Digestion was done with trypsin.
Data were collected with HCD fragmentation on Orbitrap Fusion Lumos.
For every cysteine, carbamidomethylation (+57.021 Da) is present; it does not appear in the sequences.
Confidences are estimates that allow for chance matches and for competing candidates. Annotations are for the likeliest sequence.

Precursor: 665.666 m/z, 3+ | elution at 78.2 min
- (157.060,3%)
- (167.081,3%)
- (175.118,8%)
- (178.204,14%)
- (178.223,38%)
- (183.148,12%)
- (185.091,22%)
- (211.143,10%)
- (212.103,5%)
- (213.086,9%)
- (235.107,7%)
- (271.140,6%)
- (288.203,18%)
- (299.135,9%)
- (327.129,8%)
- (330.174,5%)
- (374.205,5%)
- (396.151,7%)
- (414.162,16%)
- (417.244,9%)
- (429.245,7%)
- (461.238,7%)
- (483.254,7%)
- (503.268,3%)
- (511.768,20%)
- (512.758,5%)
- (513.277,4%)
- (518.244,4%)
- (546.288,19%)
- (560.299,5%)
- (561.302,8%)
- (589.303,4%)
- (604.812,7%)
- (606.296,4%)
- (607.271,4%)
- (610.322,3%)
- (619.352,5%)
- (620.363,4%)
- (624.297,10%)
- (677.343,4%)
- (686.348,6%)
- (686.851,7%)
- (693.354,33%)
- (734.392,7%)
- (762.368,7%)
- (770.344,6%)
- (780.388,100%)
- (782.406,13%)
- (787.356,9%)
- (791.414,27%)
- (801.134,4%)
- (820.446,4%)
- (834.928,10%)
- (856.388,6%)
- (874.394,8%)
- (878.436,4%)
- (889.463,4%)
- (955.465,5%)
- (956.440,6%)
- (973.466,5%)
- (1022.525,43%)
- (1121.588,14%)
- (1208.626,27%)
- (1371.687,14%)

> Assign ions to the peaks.
| m/z | ion |
|---|---|
| 175.12 | y1+ +R |
| 288.20 | y2+ +L |
| 417.24 | y3+ +E |
| 546.29 | y4+ +E |
| 693.35 | y5+ +F |
| 780.39 | y6+ +S |
| 1022.53 | y7+ +K(+114.04) |
| 511.77 | y7++ |
| 1121.59 | y8+ +V |
| 561.30 | y8++ |
| 1208.63 | y9+ +S |
| 604.81 | y9++ |
| 1371.69 | y10+ +Y |
| 686.35 | y10++ |
| 791.41 | y12++ +PL |
| 834.93 | y13++ +S |
| 213.09 | b2+ +DP |
| 327.13 | b3+ +N |
| 414.16 | b4+ +S |
| 624.30 | b6+ +PL |
| 787.36 | b7+ +Y |
| 874.39 | b8+ +S |
| 973.47 | b9+ +V |
| 762.37 | y6-H2O+ |
| 677.34 | y10-H2O++ |
| 782.41 | y12-H2O++ |
| 396.15 | b4-H2O+ |
| 606.30 | b6-H2O+ |
| 607.27 | b6-NH3+ |
| 770.34 | b7-NH3+ |
| 856.39 | b8-H2O+ |
| 956.44 | b9-NH3+ |
| 185.09 | a2+ |
| 299.14 | a3+ |
| 183.15 | internal PL-CO |
| 211.14 | internal PL |
| 212.10 | internal PN |
| 235.11 | internal SF |
| 330.17 | internal K(+114.04)S |
| 374.21 | internal PLY |
| 429.25 | internal SVK(+114.04) |
| 461.24 | internal SPLY |
| 686.85 | y10++ 13C |

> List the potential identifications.
DPNSPLYSVK(+114.04)SFEELR (secure)

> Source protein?
ATP-dependent RNA helicase DDX19A (DDX19A, Q9NUU7), residues 82 to 97 (not unique: other genes encoding it, 1).

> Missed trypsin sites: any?
None present.

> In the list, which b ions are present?
b2, b3, b4, b6, b7, b8 and b9.

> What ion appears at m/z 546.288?
The m/z 546.288 peak is y4+, meaning the last 4 residues (EELR), charge 1+.